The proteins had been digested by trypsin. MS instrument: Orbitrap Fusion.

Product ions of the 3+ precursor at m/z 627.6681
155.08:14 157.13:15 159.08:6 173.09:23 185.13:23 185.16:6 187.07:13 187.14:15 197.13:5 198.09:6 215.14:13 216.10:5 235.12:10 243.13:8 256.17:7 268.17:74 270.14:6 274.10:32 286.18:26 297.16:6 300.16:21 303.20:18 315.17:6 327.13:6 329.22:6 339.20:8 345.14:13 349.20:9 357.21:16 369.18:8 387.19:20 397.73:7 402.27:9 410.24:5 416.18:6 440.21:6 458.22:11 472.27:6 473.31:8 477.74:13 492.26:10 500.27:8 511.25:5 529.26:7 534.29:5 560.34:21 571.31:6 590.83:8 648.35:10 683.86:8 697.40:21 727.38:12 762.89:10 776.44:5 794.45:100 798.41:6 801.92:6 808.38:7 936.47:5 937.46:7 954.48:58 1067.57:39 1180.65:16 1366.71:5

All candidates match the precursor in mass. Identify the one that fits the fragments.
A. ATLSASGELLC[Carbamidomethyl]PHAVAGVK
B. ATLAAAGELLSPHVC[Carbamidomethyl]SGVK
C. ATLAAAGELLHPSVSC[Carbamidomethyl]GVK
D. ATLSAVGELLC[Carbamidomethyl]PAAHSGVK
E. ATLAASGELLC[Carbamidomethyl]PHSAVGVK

The answer is E.

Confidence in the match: 0.99
Labelled peaks:
- b2-H2O+, 155.08
- LA-CO internal, 157.13
- AS internal, 159.08
- b2+, 173.09
- LA internal, 185.13
- GE internal, 187.07
- TL-CO internal, 187.14
- TL-H2O internal, 197.13
- ASG-H2O internal, 198.09
- TL internal, 215.14
- ASG internal, 216.10
- PH internal, 235.12
- EL internal, 243.13
- LAA internal, 256.17
- b3-H2O+, 268.17
- SGE internal, 274.10
- b3+, 286.18
- GEL internal, 300.16
- y3+, 303.20
- SAVG internal, 315.17
- a4+, 329.22
- b4-H2O+, 339.20
- ASGE internal, 345.14
- y7++, 349.20
- b4+, 357.21
- SGEL internal, 387.19
- y8++, 397.73
- y4+, 402.27
- b5-H2O+, 410.24
- y5+, 473.31
- y9++, 477.74
- PHSAV internal, 492.26
- y10++, 534.29
- y6+, 560.34
- y11++, 590.83
- y13++, 683.86
- y7+, 697.40
- y14++, 727.38
- y15++, 762.89
- y8-H2O+, 776.44
- y8+, 794.45
- y16++, 798.41
- y9-H2O+, 936.47
- y9-NH3+, 937.46
- y9+, 954.48
- y10+, 1067.57
- y11+, 1180.65
- y13+, 1366.71